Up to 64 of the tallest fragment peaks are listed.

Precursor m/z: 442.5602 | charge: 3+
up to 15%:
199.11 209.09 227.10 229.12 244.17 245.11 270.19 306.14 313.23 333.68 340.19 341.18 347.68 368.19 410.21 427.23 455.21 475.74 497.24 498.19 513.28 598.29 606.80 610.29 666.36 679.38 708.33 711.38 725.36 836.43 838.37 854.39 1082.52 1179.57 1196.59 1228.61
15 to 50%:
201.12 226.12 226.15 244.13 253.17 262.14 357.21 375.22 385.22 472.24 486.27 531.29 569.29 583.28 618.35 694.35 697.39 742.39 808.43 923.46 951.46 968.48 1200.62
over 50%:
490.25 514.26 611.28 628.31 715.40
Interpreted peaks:
- 201.12: internal DL-CO
- 226.15: internal PK
- 229.12: internal DL
- 244.13: y2-H2O
- 245.11: y2-NH3
- 253.17: b2-NH3
- 262.14: y2
- 270.19: b2
- 306.14: b5 2+
- 341.18: internal PKD
- 357.21: y3-H2O
- 368.19: b3-NH3
- 375.22: y3
- 385.22: b3
- 472.24: y4-H2O
- 486.27: a4
- 490.25: y4
- 497.24: b4-NH3
- 498.19: internal RDEN(-17.03)
- 514.26: b4
- 569.29: internal PKDLD
- 583.28: a5
- 598.29: y10-NH3 2+
- 606.80: y10 2+
- 611.28: b5
- 618.35: y5
- 697.39: y6-H2O
- 708.33: b6
- 715.40: y6
- 808.43: a7
- 836.43: b7
- 923.46: a8
- 951.46: b8
- 1179.57: b10
Top candidate: LRDEN(-17.03)PKDLDK
Confidence: 0.75
Competing matches: something else (confidence 0.25)
Neutral mass: 1324.659 Da

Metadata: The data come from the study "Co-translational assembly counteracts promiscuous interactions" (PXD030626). Organism: Saccharomyces cerevisiae. Conditions of this sample: material: affinity pull-down eluate. Cleavage enzyme: trypsin. Which instrument? Orbitrap Fusion Lumos. The peak lists were processed by MaxQuant, which moves fragments of known charge to their 1+ m/z.